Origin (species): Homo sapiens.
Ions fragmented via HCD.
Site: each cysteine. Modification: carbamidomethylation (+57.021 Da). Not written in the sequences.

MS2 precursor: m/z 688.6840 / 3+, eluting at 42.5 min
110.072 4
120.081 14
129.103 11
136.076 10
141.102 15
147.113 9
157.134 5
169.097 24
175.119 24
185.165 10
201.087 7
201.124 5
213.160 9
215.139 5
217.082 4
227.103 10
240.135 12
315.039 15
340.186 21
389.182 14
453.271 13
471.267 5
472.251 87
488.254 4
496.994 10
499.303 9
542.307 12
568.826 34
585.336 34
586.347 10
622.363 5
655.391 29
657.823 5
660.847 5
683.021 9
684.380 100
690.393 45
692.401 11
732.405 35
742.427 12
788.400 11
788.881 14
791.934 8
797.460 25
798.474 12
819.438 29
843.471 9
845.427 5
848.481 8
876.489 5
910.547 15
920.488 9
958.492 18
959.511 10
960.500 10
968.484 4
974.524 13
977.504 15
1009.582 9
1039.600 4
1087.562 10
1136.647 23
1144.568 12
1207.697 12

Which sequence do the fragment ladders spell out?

The precursor appears at m/z 688.6840 with charge 3+; its neutral mass is 2063.030 Da.

y ladder from the C-terminus, baseline water + proton = 19.018:
y1 175.119: +156.101 = R
y ion 472.251: +297.132 = an unread stretch
y ion 585.336: +113.085 = L/I
y ion 732.405: +147.069 = F
y ion 819.438: +87.033 = S
y ion 920.488: +101.050 = T
y ion 977.504: +57.016 = G
End of the y ladder to MH+: 1086.53 = an unread stretch

The b-ion series, read from the N-terminus, with a start of 1.007 (one proton):
b ion 471.267: +470.260 = an unread stretch
b ion 542.307: +71.040 = A
b ion 655.391: +113.084 = L/I
b ion 742.427: +87.036 = S
b ion 843.471: +101.044 = T
b ion 958.492: +115.021 = D
b ion 1144.568: +186.076 = a gap consistent with W, or A + D, or E + G

Given the precursor mass, the b ion at 958.492 and the y ion at 977.504 break bonds that are 129.05 apart: E

These steps get as far as [470.260 Da]ALSTDEGTSFL[297.132 Da]R, leaving the gaps open. Any L could be I.

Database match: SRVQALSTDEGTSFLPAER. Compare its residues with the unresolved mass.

Gap 470.260 -> SRVQ (470.260)
Gap 297.132 -> PAE (297.132)
The peptide's calculated mass is 2063.028 Da.

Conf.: high
Peak labels: 472.25 = y4, 732.41 = y6, 585.34 = y5, 655.39 = b6, 819.44 = y7, 175.12 = y1, 958.49 = b9, 977.50 = y9, 120.08 = immonium F, 788.88 = y15-17^2+, 742.43 = b7, 1144.57 = b11, 542.31 = b5, 843.47 = b8, 920.49 = y8, 657.82 = b13-18^2+, 845.43 = b16^2+, 471.27 = b4